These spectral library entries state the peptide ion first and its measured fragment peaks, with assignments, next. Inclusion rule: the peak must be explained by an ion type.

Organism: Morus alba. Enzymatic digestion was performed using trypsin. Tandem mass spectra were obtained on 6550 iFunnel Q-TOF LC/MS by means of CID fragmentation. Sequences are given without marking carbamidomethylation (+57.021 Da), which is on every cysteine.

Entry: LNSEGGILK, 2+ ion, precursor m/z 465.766
(84.080, 94)(K-NH3 immonium) (86.095, 1000)(L/I immonium) (102.054, 40)(E immonium) (130.085, 68)(y1-NH3) (147.113, 177)(y1) (200.138, 95)(a2)
(211.103, 172)(b2-NH3) (228.134, 329)(b2) (242.183, 59)(y2-H2O) (260.192, 77)(y2) (331.124, 52)(internal-NSE) (409.218, 55)(y8^2+)
(430.306, 34)(y4) (456.757, 284)(prec-H2O^2+) (487.328, 155)(y5) (616.364, 71)(y6) (703.394, 444)(y7) (784.415, 42)(b8)
(800.407, 43)(y8-NH3) (817.434, 93)(y8)
Estimated probability: 99%

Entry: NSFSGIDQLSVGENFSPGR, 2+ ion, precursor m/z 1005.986
(120.079, 576)(F immonium) (202.082, 206)(b2) (312.162, 399)(y3-NH3) (329.190, 1000)(y3) (331.136, 380)(b3-H2O) (379.163, 197)(internal-SFSG)
(416.229, 486)(y4) (436.187, 277)(b4) (563.297, 187)(y5) (588.289, 168)(b6-H2O) (677.336, 246)(y6) (845.374, 276)(y8-H2O)
(863.398, 718)(y8) (962.464, 672)(b9) (997.467, 465)(prec-NH3^2+) (1031.481, 164)(b10-H2O) (1049.493, 775)(b10) (1148.548, 391)(b11)
(1162.584, 333)(y11) (1290.660, 248)(y12) (1405.687, 228)(y13)
Estimated probability: 99%

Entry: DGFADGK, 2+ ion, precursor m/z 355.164
(88.037, 177)(a1) (120.079, 981)(F immonium) (129.103, 182)(y1-H2O) (173.053, 458)(b2) (186.121, 59)(y2-H2O) (204.134, 183)(y2)
(269.134, 135)(y5^2+) (319.157, 715)(y3) (320.121, 77)(b3) (346.153, 77)(prec-H2O^2+) (372.187, 174)(y4-H2O) (373.149, 49)(b4-H2O)
(390.199, 1000)(y4) (519.249, 68)(y5-H2O) (537.260, 294)(y5) (594.282, 68)(y6)
Estimated probability: 98%